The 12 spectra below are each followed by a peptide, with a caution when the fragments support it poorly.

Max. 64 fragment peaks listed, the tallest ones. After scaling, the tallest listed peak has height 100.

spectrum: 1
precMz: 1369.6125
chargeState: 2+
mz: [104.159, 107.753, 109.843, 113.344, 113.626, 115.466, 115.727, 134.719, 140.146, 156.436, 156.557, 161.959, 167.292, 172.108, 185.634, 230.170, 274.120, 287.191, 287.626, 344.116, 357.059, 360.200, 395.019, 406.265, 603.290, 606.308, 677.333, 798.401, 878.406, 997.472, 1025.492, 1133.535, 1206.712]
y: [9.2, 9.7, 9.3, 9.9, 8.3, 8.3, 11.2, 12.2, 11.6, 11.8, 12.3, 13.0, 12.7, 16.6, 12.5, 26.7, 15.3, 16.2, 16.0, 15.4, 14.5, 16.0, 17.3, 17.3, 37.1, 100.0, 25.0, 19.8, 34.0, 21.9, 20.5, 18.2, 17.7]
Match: [TMT6plex]-GFGDGYNGYGGGPGGGNFGGSPGYGGGR[Methyl]
How sure: very weak
Other possibilities: -
Assigned peaks:
mz,ion
172.108,y1-NH3
230.170,tag ion
287.191,b1
360.200,y4
406.265,a2
606.308,b4
677.333,y7
878.406,y10
997.472,b8
1025.492,y11

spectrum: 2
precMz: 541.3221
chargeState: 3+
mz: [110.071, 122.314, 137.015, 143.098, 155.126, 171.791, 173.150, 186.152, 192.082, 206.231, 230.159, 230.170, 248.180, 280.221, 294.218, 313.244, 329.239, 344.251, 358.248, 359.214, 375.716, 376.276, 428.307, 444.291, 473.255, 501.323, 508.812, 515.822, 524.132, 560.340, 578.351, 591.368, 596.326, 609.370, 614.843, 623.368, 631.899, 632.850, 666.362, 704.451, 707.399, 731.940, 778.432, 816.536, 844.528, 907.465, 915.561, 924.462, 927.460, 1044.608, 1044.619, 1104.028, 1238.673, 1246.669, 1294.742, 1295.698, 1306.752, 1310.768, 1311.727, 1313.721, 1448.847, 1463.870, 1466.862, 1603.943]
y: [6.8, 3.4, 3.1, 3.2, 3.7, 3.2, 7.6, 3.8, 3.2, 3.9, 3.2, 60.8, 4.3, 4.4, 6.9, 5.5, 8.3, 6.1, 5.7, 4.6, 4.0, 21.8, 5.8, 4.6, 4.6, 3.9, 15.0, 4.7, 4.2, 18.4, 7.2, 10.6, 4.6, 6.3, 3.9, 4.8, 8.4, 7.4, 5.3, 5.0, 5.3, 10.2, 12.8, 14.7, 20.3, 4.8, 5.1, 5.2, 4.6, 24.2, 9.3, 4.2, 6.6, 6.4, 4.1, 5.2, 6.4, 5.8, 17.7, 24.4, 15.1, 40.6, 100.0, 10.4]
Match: [TMT6plex]-K[TMT6plex]QEAEW[Oxidation]K[TMT6plex]
How sure: strong
Other possibilities: -
Intensity explained: 33%
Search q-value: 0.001
Protein's organism: Canis lupus
Residues whose order the peaks leave open: none
Assigned peaks:
mz,ion
230.170,tag ion
294.218,b1 2+
358.248,b2 2+
376.276,y1
560.340,y2-H2O
578.351,y2
614.843,b6-H2O 2+
707.399,y3
778.432,y4
816.536,a3
844.528,b3
907.465,y5
915.561,b4
1044.608,b5
1246.669,b6

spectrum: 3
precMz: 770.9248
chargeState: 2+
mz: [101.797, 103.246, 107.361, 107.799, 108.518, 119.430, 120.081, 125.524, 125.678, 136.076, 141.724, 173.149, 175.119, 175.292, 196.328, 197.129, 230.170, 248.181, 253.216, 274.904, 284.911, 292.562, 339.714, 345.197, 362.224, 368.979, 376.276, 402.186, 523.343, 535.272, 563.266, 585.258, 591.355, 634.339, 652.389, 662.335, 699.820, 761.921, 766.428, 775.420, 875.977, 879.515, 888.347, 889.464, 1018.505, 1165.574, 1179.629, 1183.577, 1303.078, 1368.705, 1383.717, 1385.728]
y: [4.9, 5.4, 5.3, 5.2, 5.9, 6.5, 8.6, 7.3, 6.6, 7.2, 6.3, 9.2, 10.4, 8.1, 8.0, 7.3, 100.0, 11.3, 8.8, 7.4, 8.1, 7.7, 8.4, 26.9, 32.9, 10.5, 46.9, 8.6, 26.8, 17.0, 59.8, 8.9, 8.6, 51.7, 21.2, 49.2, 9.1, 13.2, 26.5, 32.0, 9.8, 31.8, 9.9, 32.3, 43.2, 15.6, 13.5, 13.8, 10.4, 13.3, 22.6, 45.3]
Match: [TMT6plex]-DW[Dioxidation]VLNEFK[TMT6plex]
How sure: strong
Other possibilities: -
Intensity explained: 63%
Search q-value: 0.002
Protein's organism: Canis lupus
Residues whose order the peaks leave open: none
Assigned peaks:
mz,ion
120.081,F immonium
230.170,tag ion
345.197,b1
376.276,y1
523.343,y2
535.272,a2
563.266,b2
634.339,a3
652.389,y3
662.335,b3
761.921,precursor-H2O 2+
766.428,y4
775.420,b4
879.515,y5
889.464,b5
1018.505,b6
1165.574,b7
1179.629,y7-NH3

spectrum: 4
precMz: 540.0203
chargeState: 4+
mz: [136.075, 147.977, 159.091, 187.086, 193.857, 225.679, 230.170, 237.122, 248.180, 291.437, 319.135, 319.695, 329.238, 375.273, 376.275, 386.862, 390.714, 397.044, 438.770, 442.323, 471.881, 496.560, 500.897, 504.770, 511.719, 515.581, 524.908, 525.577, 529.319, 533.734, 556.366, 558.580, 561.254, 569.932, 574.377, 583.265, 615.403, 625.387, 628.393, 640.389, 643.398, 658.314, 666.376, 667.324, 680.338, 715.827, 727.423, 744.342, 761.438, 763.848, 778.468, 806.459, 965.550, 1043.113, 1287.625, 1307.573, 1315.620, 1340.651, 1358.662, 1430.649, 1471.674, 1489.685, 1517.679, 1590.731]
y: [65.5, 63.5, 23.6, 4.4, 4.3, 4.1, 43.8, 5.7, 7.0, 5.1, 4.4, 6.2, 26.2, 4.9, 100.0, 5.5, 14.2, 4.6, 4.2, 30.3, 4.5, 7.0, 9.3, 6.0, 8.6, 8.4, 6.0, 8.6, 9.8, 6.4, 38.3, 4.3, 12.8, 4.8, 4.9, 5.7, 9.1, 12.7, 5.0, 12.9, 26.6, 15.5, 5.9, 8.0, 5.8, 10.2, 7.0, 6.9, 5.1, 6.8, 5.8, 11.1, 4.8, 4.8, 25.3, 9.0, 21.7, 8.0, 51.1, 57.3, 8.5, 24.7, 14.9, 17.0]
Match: [TMT6plex]-VLNSYWVGEDSTYK[TMT6plex], carrying a calcium ion in place of two protons (+37.947 Da) at an undetermined site
How sure: strong
Other possibilities: -
Protein's organism: Canis lupus
Assigned peaks:
mz,ion
136.075,Y immonium
159.091,W immonium
230.170,tag ion
329.238,b1
376.275,y1
442.323,b2
533.734,y7 2+
556.366,b3
583.265,y8 2+
615.403,a4
625.387,b4-H2O
640.389,y3
643.398,b4
727.423,y4
778.468,a5
806.459,b5
1287.625,a9
1315.620,b9
1430.649,b10
1489.685,a11
1517.679,b11

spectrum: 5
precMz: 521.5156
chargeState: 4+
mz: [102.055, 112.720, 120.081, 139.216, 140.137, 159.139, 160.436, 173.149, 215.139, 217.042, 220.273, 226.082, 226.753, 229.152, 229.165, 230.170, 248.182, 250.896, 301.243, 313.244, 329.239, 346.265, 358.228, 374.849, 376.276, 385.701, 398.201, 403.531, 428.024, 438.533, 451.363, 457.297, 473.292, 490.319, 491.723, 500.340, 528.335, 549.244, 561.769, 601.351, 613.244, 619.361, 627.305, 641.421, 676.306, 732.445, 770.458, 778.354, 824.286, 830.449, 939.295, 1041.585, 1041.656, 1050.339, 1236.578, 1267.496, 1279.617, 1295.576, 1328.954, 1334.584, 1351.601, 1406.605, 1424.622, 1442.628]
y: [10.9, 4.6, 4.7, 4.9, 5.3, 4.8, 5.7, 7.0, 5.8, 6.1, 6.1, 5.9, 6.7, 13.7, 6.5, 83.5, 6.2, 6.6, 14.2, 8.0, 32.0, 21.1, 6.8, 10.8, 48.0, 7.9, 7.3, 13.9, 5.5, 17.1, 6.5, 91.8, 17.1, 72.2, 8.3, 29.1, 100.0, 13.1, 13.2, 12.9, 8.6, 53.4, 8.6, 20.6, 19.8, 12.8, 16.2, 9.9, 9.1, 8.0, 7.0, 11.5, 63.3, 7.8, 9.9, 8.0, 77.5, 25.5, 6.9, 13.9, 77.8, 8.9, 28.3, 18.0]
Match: [TMT6plex]-VQALEEANNDLENK[TMT6plex] + a calcium ion in place of two protons (+37.947 Da) (site open)
How sure: strong
Other possibilities: -
Protein's organism: Homo sapiens
Assigned peaks:
mz,ion
102.055,E immonium
230.170,tag ion
301.243,a1
329.239,b1
376.276,y1
457.297,b2
473.292,y2-NH3
490.319,y2
500.340,a3
528.335,b3
601.351,y3-H2O
619.361,y3
641.421,b4
732.445,y4
770.458,b5
778.354,y11 2+
830.449,y5-NH3
1236.578,b9
1295.576,y9-H2O
1334.584,b10-NH3
1351.601,b10
1424.622,y10-H2O
1442.628,y10

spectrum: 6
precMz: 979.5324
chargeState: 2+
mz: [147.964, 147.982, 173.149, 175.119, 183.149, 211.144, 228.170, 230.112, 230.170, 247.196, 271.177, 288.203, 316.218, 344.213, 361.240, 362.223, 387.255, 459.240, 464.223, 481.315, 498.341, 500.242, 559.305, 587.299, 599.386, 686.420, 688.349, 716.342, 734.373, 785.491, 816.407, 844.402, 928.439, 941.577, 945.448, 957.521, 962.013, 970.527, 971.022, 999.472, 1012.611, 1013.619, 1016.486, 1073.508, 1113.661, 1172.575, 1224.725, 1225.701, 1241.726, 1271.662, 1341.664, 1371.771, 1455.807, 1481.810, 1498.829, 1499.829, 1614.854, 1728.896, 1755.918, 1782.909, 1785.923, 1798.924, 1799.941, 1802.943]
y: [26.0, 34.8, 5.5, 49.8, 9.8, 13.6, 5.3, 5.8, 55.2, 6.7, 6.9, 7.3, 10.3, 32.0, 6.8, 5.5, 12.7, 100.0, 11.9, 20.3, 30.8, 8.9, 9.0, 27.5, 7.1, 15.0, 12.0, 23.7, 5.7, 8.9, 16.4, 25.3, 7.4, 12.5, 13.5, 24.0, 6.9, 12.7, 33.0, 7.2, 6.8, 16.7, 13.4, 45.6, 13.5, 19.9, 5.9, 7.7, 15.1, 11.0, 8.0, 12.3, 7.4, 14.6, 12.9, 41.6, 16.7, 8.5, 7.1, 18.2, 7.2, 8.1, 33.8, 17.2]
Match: [TMT6plex]-NDQEQTAGVVSTPLIR via the M+1 peak
How sure: very strong
Other possibilities: -
Intensity explained: 69%
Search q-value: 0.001
Residues whose order the peaks leave open: P13-L14
Assigned peaks:
mz,ion
175.119,y1
183.149,int(PL-CO)
211.144,int(PL)
230.112,int(QT)
230.170,tag ion
271.177,y2-NH3
288.203,y2
316.218,a1
344.213,b1
459.240,b2
481.315,y4-NH3
498.341,y4
559.305,a3
587.299,b3
599.386,y5
686.420,y6
688.349,a4
716.342,b4
785.491,y7
816.407,a5
844.402,b5
941.577,y9
945.448,b6
970.527,precursor-NH3 2+
971.022,precursor-NH3 2+ 13C
1012.611,y10
1013.619,y10 13C
1016.486,b7
1073.508,b8
1113.661,y11
1172.575,b9
1241.726,y12
1481.810,y14-NH3
1498.829,y14
1499.829,y14 13C

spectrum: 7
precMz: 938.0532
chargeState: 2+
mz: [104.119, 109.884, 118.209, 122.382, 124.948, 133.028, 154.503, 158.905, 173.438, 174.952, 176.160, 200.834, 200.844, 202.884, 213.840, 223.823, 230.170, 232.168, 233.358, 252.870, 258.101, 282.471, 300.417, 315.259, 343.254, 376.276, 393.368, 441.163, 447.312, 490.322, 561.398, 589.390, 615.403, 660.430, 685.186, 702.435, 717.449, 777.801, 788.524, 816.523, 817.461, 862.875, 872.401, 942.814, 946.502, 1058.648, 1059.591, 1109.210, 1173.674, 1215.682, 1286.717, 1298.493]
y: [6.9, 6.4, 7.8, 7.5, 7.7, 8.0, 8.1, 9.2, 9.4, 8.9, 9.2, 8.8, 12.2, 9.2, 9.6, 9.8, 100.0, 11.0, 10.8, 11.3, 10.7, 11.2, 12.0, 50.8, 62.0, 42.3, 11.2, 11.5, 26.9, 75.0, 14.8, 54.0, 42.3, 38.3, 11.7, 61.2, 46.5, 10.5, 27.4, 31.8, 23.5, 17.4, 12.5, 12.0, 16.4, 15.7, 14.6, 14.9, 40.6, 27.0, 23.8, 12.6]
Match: [TMT6plex]-IFVAGVLEDSPAAK[TMT6plex]
How sure: very strong
Other possibilities: -
Intensity explained: 72%
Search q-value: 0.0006
Protein's organism: Canis lupus
Cleavage: one end was not made by the enzyme
Residues whose order the peaks leave open: P11-A12
Assigned peaks:
mz,ion
230.170,tag ion
315.259,a1
343.254,b1
376.276,y1
447.312,y2
490.322,b2
561.398,a3
589.390,b3
615.403,y4
660.430,b4
702.435,y5
717.449,b5
788.524,a6
816.523,b6
817.461,y6
946.502,y7
1058.648,b8
1059.591,y8
1173.674,b9
1215.682,y10
1286.717,y11

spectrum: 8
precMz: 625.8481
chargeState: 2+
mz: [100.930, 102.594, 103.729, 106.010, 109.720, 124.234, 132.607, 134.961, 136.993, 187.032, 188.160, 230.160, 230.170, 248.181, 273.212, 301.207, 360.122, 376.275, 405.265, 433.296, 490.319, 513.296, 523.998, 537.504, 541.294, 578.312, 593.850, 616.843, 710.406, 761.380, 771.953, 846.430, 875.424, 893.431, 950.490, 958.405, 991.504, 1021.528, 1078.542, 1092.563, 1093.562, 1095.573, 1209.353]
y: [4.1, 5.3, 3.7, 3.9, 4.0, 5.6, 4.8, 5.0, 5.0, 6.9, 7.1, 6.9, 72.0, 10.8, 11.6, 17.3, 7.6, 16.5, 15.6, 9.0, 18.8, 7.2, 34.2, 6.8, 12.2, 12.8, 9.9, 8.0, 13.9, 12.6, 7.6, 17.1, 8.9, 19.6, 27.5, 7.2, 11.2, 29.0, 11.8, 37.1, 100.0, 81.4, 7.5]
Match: [TMT6plex]-ASH[Oxidation]GYGGK[TMT6plex]
How sure: moderate
Other possibilities: -
Assigned peaks:
mz,ion
230.170,tag ion
273.212,a1
301.207,b1
376.275,y1
433.296,y2
490.319,y3
513.296,a3
541.294,b3
616.843,precursor-H2O 2+
710.406,y5
761.380,b5
846.430,y6-NH3
875.424,b7
950.490,y7

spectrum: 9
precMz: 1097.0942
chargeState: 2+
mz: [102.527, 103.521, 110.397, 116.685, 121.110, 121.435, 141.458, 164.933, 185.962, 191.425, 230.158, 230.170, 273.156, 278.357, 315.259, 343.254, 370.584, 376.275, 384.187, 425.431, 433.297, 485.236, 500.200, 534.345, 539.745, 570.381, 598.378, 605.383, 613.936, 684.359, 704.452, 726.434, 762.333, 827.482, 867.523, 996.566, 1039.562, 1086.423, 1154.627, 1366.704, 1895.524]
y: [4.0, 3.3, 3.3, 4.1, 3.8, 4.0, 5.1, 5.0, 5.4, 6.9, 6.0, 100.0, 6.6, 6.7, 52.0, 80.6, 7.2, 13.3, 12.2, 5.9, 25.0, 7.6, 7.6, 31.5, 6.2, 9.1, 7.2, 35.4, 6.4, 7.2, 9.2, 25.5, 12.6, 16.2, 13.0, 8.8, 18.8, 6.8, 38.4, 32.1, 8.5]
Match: [TMT6plex]-LPSAQTPN[Deamidated]GTEYVATGK[TMT6plex]
How sure: strong
Other possibilities: -
Intensity explained: 79%
Protein's organism: Canis lupus
Residues whose order the peaks leave open: P2-A4, P7-N8, G9-T10, E11-Y12
Assigned peaks:
mz,ion
230.170,tag ion
315.259,a1
343.254,b1
376.275,y1
384.187,int(PSAQ)
433.297,y2
485.236,int(PSAQT)
500.200,int(PN[Deamidated]GTE)
534.345,y3
570.381,a4
598.378,b4
605.383,y4
704.452,y5
726.434,b5
827.482,b6
996.566,y7
1039.562,b8
1154.627,y9
1366.704,y11

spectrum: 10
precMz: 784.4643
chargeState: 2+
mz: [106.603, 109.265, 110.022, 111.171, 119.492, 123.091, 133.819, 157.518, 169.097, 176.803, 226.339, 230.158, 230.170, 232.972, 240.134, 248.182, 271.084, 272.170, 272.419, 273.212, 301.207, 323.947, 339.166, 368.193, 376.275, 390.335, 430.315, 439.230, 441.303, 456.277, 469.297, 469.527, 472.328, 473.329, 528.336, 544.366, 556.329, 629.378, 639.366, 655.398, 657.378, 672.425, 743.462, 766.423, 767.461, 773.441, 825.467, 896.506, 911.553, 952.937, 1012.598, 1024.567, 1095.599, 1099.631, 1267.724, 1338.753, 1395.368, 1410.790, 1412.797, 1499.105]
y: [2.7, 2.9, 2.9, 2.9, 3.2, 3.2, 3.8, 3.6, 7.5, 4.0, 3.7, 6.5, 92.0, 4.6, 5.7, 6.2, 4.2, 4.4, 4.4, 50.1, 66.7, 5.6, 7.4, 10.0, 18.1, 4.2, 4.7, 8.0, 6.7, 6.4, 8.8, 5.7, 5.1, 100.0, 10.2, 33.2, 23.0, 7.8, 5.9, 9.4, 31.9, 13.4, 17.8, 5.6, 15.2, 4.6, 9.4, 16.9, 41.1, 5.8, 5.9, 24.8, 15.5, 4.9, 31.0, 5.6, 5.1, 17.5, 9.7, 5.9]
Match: [TMT6plex]-APASTPAAQAPK[TMT6plex]
How sure: very strong
Other possibilities: -
Intensity explained: 80%
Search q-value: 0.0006
Cleavage: one end was not made by the enzyme
Residues whose order the peaks leave open: P2-A3, P6-A7
Assigned peaks:
mz,ion
169.097,int(PA)
230.170,tag ion
240.134,int(PAA)
273.212,a1
301.207,b1
368.193,int(PAAQ)
376.275,y1
439.230,int(PAAQA)
441.303,a3
456.277,y7 2+
469.297,b3
473.329,y2
528.336,a4
544.366,y3
556.329,b4
629.378,a5
639.366,b5-H2O
655.398,y4-NH3
657.378,b5
672.425,y4
743.462,y5
825.467,b7
896.506,b8
911.553,y7
1012.598,y8
1024.567,b9
1095.599,b10
1099.631,y9
1267.724,y11

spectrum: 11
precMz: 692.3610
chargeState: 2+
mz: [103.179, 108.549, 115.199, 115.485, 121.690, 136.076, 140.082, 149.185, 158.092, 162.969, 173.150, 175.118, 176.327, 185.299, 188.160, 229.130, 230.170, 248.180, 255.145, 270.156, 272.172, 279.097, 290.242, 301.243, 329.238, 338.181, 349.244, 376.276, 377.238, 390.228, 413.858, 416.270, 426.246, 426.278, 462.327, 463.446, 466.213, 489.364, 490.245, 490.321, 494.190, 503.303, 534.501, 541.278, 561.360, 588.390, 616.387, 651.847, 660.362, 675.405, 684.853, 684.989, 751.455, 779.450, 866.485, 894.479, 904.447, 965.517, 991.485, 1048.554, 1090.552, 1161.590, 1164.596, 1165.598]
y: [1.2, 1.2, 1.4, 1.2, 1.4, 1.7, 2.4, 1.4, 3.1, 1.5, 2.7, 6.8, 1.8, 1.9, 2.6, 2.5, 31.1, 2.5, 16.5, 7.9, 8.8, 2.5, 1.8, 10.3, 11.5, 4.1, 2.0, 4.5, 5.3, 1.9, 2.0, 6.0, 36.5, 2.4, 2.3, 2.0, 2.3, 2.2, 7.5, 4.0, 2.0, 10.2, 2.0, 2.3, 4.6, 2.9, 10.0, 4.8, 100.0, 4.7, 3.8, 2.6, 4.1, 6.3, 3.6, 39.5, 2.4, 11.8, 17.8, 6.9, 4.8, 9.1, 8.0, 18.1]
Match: [TMT6plex]-VSSLYDAM[Oxidation]PR
How sure: very strong
Other possibilities: -
Intensity explained: 72%
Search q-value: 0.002
Protein's organism: Canis lupus
Cleavage: one end was not made by the enzyme
Residues whose order the peaks leave open: none
Assigned peaks:
mz,ion
136.076,Y immonium
158.092,y1-NH3
175.118,y1
230.170,tag ion
255.145,y2-NH3
272.172,y2
301.243,a1
329.238,b1
416.270,b2
426.246,y4-CH4SO
490.245,y4
503.303,b3
588.390,a4
616.387,b4
660.362,precursor-CH4SO 2+
751.455,a5
779.450,b5
866.485,a6
894.479,b6
904.447,y8-CH4SO
965.517,b7
991.485,y9-CH4SO
1048.554,b8-CH4SO

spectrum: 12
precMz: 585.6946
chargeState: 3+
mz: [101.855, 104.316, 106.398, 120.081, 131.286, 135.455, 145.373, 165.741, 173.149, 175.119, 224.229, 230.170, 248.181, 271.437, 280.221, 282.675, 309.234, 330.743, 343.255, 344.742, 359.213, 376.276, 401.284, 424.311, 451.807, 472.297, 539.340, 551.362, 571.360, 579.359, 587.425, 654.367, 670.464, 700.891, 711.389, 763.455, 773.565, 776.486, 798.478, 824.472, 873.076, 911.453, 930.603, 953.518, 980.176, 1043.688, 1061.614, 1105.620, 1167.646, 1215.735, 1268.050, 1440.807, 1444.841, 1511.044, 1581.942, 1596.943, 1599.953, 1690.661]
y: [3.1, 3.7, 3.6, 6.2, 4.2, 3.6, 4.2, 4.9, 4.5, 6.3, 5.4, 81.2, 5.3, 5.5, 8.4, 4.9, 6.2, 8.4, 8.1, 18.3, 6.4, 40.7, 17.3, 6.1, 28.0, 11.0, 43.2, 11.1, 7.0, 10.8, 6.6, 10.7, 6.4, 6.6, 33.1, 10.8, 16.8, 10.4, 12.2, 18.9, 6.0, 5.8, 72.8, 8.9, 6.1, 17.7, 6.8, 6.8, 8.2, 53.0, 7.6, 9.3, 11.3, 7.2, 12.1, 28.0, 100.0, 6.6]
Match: [TMT6plex]-K[TMT6plex]TLELGDYK[TMT6plex] via the M+1 peak
How sure: very strong
Other possibilities: -
Intensity explained: 53%
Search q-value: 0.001
Protein's organism: Canis lupus
Residues whose order the peaks leave open: none
Assigned peaks:
mz,ion
230.170,tag ion
344.742,b2 2+
376.276,y1
401.284,b3 2+
539.340,y2
579.359,precursor-H2O 3+
587.425,b1
654.367,y3
670.464,b2-H2O
711.389,y4
773.565,a3
824.472,y5
930.603,b4
953.518,y6
1043.688,b5
1167.646,y8
1215.735,b7

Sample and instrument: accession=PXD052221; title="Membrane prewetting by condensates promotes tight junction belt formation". The sample was sourced from Canis lupus familiaris. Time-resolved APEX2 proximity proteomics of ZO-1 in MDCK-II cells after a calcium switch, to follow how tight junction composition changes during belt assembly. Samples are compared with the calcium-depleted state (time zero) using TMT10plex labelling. Proteins were digested with trypsin. Acquisition was done on Orbitrap Fusion Lumos.